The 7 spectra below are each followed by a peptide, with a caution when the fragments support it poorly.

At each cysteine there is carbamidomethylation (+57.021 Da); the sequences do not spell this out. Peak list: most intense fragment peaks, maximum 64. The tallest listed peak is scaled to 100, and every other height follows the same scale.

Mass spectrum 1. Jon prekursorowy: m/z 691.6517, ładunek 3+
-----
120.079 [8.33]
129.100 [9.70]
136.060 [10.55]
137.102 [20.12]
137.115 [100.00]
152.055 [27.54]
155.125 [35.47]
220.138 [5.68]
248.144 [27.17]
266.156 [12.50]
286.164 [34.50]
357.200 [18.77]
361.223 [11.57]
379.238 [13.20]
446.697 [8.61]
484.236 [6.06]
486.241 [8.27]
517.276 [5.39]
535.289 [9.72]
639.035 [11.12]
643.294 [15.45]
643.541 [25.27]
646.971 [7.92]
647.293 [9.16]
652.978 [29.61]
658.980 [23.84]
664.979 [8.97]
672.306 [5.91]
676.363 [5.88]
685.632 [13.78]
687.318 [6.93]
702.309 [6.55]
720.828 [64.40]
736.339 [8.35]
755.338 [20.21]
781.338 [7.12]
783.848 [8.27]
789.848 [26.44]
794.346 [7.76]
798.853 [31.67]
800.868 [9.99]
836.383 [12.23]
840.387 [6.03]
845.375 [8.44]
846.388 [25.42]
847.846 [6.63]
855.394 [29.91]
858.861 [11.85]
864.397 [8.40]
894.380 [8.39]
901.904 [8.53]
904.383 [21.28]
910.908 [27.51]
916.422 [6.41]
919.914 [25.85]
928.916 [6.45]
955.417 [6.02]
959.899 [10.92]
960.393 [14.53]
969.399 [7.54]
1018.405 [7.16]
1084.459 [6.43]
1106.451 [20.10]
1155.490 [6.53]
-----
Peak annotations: 120.079 immonium F; 137.115 y1-H2O; 155.125 y1; 248.144 b2-H2O; 266.156 b2; 286.164 y2; 357.200 y3; 361.223 b3-H2O; 379.238 b3; 484.236 b8++; 486.241 y4; 535.289 b5-H3PO4; 658.980 precursor-H3PO4+++; 672.306 y11++; 685.632 precursor-H2O+++; 720.828 y12++; 755.338 y13-H3PO4++; 794.346 b13++; 798.853 y14-H3PO4++; 847.846 y14++; 855.394 y15-H3PO4++; 858.861 b14++; 894.380 b15++; 904.383 y15++; 910.908 b16-H3PO4++; 919.914 y16-H3PO4++; 959.899 b16++; 960.393 y16-NH3++; 1106.451 y9
Best match: K[Label:13C(6)15N(2)]EISS[Phospho]PAR[Label:13C(6)15N(4)]PCSFEEAMK[Label:13C(6)15N(2)] - highly likely, 95%
Modified residues: a heavy SILAC label on K1, phosphorylation on S5, a heavy SILAC label on R8 and a heavy SILAC label on K17; Molecular formula: C65[13C]18H136N15[15N]8O31PS2; Species: Homo sapiens

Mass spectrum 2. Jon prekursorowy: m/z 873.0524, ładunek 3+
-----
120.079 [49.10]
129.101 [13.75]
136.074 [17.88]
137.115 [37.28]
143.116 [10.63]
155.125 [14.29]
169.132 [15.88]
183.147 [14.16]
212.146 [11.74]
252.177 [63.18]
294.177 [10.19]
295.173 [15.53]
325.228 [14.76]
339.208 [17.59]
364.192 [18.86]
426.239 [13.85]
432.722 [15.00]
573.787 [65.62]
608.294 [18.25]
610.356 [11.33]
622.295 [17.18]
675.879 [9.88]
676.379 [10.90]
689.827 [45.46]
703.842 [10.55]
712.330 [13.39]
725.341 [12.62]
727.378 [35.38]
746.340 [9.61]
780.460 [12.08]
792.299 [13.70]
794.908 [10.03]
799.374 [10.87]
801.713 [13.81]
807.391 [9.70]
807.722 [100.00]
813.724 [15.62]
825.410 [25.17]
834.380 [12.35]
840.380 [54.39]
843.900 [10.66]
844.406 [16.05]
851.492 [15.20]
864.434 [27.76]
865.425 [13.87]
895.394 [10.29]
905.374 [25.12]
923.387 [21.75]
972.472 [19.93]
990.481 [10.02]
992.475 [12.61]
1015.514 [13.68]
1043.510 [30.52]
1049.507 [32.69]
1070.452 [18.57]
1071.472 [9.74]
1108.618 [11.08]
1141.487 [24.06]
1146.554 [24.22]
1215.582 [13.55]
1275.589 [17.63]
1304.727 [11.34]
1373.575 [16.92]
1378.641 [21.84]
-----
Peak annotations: 120.079 immonium F; 136.074 immonium Y; 137.115 y1-H2O; 155.125 y1; 252.177 y2; 295.173 b2; 339.208 y3; 364.192 y7++; 426.239 y4; 432.722 y8++; 573.787 y12++; 608.294 y13-H3PO4++; 689.827 y14-H3PO4++; 712.330 b7-H3PO4; 725.341 y15-H3PO4++; 727.378 y7; 792.299 b7-H2O; 825.410 b8-H3PO4; 840.380 precursor-H3PO4+++; 864.434 y8; 865.425 y8 isotope; 895.394 y17-H2O++; 905.374 b8-H2O; 923.387 b8; 972.472 b9-H3PO4; 992.475 y10; 1043.510 b10-H3PO4; 1049.507 y11; 1070.452 b9; 1071.472 b9 isotope; 1141.487 b10; 1146.554 y12; 1215.582 y13-H3PO4; 1373.575 b12-H3PO4; 1378.641 y14-H3PO4
Best match: R[Label:13C(6)15N(4)]QS[Phospho]FGGSLFAYS[Phospho]PGGAHGMLSSPK[Label:13C(6)15N(2)] - highly likely, 90% / R[Label:13C(6)15N(4)]QSFGGS[Phospho]LFAYS[Phospho]PGGAHGMLSSPK[Label:13C(6)15N(2)] - less likely, 10%
Modified residues: a heavy SILAC label on R1, phosphorylation on S3, phosphorylation on S12 and a heavy SILAC label on K24; Molecular formula: C96[13C]12H165N25[15N]6O38P2S; Species: Homo sapiens

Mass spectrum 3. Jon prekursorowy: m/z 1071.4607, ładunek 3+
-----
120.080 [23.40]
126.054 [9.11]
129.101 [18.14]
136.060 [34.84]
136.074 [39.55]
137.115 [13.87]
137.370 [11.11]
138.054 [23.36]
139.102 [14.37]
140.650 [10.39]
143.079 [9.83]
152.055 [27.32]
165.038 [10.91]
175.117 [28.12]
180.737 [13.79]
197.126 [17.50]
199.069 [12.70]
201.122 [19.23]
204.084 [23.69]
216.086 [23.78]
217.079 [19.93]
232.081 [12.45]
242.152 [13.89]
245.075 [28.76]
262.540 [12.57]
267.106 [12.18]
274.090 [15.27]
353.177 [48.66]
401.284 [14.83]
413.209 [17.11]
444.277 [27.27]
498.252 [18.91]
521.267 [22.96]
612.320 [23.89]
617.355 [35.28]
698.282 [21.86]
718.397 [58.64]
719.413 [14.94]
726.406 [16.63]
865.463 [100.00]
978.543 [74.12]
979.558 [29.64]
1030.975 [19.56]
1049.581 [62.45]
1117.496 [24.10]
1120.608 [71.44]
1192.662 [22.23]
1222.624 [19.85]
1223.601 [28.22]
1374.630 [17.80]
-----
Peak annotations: none made
Best match: no confident match

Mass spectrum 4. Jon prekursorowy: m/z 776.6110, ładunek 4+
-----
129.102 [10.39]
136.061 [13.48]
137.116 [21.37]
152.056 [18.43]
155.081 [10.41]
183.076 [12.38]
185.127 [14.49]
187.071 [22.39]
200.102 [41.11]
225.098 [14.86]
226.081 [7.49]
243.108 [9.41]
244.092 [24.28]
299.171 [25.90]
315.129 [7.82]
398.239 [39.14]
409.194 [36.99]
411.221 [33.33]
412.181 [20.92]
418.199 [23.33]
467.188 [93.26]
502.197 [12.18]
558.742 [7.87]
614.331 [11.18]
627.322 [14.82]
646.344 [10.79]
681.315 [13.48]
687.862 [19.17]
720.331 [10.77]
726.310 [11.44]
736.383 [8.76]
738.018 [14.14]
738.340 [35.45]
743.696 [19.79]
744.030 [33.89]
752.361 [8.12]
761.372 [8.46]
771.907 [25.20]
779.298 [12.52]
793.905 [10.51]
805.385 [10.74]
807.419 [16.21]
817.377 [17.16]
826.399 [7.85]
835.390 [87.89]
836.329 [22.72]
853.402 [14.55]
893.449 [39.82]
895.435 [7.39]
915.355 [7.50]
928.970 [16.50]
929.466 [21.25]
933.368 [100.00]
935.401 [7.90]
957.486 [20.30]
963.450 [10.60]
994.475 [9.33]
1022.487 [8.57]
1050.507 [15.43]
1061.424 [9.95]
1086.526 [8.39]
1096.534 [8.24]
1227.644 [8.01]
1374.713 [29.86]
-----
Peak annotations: 155.081 int(PG); 183.076 b2-NH3; 185.127 y1; 187.071 int(DA); 200.102 b2; 244.092 int(AGD); 299.171 b3; 315.129 int(AAGD); 411.221 y3; 412.181 int(PAAGD); 418.199 y9-H3PO4++; 467.188 y9++; 614.331 b13++; 681.315 y7-H3PO4; 687.862 b14++; 736.383 b15++; 771.907 b16++; 779.298 y7; 807.419 b17++; 835.390 y9-H3PO4; 836.329 y8; 893.449 b19++; 915.355 y9-H2O; 928.970 b20++; 929.466 b20++ isotope; 933.368 y9; 957.486 b21++; 963.450 y11-H3PO4; 1050.507 b23++; 1061.424 y11; 1227.644 b13; 1374.713 b14
Best match: AQVLATIHGHAGAFPAAGDAGEGAPGGGSS[Phospho]PER[Label:13C(6)15N(4)] - more likely than not, 75% / AQVLATIHGHAGAFPAAGDAGEGAPGGGS[Phospho]SPER[Label:13C(6)15N(4)] - less likely, 20%
Species: Homo sapiens

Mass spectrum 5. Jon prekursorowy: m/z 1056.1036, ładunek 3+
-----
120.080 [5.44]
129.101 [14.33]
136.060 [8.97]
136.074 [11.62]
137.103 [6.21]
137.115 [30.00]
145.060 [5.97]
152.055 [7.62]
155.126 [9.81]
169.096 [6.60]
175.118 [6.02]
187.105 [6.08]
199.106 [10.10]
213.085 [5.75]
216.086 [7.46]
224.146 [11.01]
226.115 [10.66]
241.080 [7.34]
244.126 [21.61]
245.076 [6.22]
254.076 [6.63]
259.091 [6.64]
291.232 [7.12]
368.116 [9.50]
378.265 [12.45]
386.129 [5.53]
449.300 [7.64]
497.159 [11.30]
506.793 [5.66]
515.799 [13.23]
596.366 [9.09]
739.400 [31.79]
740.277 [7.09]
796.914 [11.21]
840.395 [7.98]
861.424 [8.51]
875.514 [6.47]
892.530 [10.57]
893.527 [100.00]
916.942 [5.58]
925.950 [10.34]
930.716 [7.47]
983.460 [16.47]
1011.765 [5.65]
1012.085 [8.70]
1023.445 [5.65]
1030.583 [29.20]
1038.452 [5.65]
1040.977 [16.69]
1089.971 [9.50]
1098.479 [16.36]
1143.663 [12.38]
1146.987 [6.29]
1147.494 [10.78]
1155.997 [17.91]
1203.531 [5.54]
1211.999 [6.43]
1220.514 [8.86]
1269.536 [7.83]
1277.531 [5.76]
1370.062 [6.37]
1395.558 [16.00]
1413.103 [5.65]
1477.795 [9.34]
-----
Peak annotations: 120.080 immonium F; 136.074 immonium Y; 137.115 y1-H2O; 145.060 b2; 155.126 y1; 224.146 int(SK[Label:13C(6)15N(2)]); 226.115 b3-H2O; 241.080 int(EE-H2O); 244.126 b3; 245.076 int(ED); 259.091 int(EE); 291.232 y2; 378.265 y3; 449.300 y4; 506.793 y9-H2O++; 515.799 y9++; 596.366 y5; 739.400 y13++; 796.914 y14++; 861.424 y15++; 875.514 y8-H2O; 893.527 y8; 916.942 y16-H2O++; 925.950 y16++; 983.460 y17++; 1023.445 precursor-H3PO4+++; 1030.583 y9; 1040.977 y18++; 1089.971 y19-NH3++; 1098.479 y19++; 1143.663 y10; 1146.987 y20-H2O++; 1147.494 y20-NH3++; 1155.997 y20++; 1211.999 y21-NH3++; 1220.514 y21++; 1277.531 y22++; 1370.062 y24-NH3++; 1413.103 y25-H3PO4++; 1477.795 y13
Best match: SGVS[Phospho]SDNEDDDDEEDGNYLHPSLFASK[Label:13C(6)15N(2)]K[Label:13C(6)15N(2)] - about even, 55% / SGVSS[Phospho]DNEDDDDEEDGNYLHPSLFASK[Label:13C(6)15N(2)]K[Label:13C(6)15N(2)] - about even, 40%
Species: Homo sapiens

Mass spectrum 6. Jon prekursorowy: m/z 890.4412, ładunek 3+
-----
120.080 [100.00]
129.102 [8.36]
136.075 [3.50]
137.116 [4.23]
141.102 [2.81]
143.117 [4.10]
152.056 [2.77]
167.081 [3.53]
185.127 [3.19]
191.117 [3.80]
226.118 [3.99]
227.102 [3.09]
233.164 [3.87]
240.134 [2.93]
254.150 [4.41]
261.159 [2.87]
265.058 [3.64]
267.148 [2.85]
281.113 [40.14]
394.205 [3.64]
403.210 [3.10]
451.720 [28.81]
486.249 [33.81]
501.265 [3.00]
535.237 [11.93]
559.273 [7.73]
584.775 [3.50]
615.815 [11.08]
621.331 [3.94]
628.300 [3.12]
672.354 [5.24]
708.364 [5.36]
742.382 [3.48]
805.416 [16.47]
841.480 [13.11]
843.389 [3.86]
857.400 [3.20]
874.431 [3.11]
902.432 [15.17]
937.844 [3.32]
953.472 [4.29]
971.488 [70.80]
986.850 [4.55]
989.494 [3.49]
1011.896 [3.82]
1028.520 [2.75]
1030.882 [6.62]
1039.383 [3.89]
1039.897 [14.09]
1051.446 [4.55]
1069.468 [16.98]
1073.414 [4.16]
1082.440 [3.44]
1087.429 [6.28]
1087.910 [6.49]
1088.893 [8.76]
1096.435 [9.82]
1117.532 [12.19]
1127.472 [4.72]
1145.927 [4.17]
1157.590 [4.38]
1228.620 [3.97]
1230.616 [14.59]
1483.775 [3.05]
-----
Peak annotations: none made
Best match: unknown

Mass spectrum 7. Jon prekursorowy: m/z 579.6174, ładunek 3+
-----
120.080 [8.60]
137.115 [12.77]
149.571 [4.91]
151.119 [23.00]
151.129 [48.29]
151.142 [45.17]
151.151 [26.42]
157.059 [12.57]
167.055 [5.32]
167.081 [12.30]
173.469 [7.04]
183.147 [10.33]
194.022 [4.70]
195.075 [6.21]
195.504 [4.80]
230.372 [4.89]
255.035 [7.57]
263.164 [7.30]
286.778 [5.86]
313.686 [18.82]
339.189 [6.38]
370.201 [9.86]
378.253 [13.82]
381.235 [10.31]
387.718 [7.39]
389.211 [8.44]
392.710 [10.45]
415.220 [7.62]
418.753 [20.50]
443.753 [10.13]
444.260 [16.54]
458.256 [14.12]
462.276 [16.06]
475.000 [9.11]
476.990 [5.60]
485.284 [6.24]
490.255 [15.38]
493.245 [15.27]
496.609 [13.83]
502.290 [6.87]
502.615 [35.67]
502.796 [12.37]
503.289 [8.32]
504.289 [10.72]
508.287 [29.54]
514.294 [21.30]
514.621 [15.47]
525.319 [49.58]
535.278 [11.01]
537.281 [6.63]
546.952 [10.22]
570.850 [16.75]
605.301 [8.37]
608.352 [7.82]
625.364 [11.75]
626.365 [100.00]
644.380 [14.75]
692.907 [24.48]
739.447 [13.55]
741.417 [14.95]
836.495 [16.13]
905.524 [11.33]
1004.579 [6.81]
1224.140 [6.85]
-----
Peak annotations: 120.080 immonium F; 137.115 y1-H2O; 157.059 b2-H3PO4; 255.035 b2; 263.164 y4++; 313.686 y5++; 378.253 y3; 381.235 int(PFK[Label:13C(6)15N(2)]); 418.753 y7++; 493.245 y8-H2O++; 502.796 y9-H3PO4++; 525.319 y4; 537.281 b5-H3PO4; 546.952 precursor-H3PO4+++; 570.850 y10-H3PO4++; 608.352 y5-H2O; 626.365 y5; 644.380 y11-H3PO4++; 692.907 y12-H3PO4++; 739.447 y6; 836.495 y7; 905.524 y8-H3PO4; 1004.579 y9-H3PO4
Best match: SS[Phospho]PFK[Label:13C(6)15N(2)]VS[Phospho]PLTFGR[Label:13C(6)15N(4)]K[Label:13C(6)15N(2)] - more likely than not, 75% / S[Phospho]SPFK[Label:13C(6)15N(2)]VS[Phospho]PLTFGR[Label:13C(6)15N(4)]K[Label:13C(6)15N(2)] - less likely, 20%
Species: Homo sapiens

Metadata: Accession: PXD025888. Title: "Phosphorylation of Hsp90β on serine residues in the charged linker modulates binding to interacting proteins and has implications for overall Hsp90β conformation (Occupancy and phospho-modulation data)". Origin (species): Homo sapiens. Data were collected on Orbitrap Fusion.